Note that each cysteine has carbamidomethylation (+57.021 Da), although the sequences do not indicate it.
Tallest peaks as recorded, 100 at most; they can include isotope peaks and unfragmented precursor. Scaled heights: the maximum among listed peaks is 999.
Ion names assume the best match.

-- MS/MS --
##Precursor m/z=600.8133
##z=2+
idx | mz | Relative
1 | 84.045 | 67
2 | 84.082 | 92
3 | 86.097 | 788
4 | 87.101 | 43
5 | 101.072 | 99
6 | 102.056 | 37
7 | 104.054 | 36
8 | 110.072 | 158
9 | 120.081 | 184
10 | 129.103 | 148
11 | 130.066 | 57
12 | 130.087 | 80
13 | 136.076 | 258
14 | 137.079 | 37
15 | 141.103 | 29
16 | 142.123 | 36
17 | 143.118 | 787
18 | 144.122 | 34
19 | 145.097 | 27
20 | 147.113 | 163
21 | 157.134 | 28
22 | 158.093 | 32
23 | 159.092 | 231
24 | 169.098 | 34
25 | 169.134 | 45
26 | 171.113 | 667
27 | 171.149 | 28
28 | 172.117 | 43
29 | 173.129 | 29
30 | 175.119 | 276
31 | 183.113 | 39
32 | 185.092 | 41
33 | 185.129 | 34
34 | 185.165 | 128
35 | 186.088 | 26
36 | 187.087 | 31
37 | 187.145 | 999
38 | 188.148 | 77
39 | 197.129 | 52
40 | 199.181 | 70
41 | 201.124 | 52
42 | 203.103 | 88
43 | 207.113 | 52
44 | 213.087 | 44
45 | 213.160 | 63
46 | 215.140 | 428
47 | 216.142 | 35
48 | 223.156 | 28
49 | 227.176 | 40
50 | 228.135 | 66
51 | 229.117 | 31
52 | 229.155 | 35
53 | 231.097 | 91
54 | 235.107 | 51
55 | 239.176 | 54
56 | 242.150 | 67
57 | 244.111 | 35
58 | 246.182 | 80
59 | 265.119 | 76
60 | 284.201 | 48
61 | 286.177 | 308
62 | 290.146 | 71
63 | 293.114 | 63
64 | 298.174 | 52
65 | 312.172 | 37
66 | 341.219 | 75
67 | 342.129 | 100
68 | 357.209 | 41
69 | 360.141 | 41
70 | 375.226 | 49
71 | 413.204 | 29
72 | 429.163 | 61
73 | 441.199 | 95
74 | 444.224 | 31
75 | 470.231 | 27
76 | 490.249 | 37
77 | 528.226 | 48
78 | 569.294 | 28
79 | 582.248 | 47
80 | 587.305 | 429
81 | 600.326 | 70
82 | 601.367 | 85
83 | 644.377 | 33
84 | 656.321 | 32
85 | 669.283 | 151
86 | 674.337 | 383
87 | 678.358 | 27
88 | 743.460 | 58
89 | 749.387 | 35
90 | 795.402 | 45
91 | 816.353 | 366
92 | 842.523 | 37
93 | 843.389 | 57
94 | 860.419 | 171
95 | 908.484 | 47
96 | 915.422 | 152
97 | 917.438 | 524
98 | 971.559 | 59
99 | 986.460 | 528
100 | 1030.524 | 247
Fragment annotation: y1 at 147.113, y2 at 246.182, y3 at 375.226, y4 at 490.249, y5 at 587.305, y6 at 674.337, y7 at 860.419, y8 at 917.438, y9 at 1030.524, b2 at 171.113, b3 at 284.201, b4 at 341.219, y1-H2O at 129.103, y1-NH3 at 130.087, y2-NH3 at 229.155, y5-H2O at 569.294, y6-H2O at 656.321, y7-NH3 at 843.389, a2 at 143.118, internal-SP at 185.092, internal-VL-CO at 185.165, internal-EV-CO at 201.124, internal-PD at 213.087, internal-VL at 213.160, internal-EV at 229.117, internal-PDE at 342.129, internal-SPDE at 429.163, internal-PDEV at 441.199, internal-LGWS at 444.224, imm E-H2O at 84.045, imm K-NH3 at 84.082, imm L/I at 86.097, imm E at 102.056, imm W at 159.092, imm L/I iso1 at 87.101, a2 iso1 at 144.122, b2 iso1 at 172.117
What it could be: {"AVLGWSPDEVK": 0.90}
Modified residues: none; Molecular formula: C55H85N13O17; Mass error: -5.5 ppm; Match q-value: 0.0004; Protein: S-adenosyl-L-methionine-dependent methyltransferase (SMACR_10536, A0A8S8ZBB9); Residues: 222-232; Taxon: Sordaria macrospora; Neutral mass: 1199.612 Da; Cleavage: one end was not made by the enzyme

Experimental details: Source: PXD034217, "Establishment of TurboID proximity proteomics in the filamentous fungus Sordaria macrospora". Derived from Sordaria macrospora. Sample details: material: mycelium; medium: Sordaria Westergaard's medium with 50 nM biotin and 40 mg/L arginine; time: 4 days growth; treatment: biotin boost 10 µM, 30 min; extract: biotin affinity purification (Strep-Tactin). Digested with trypsin. The instrument was Q Exactive HF. The software merged each recognised isotope cluster into one peak at charge 1.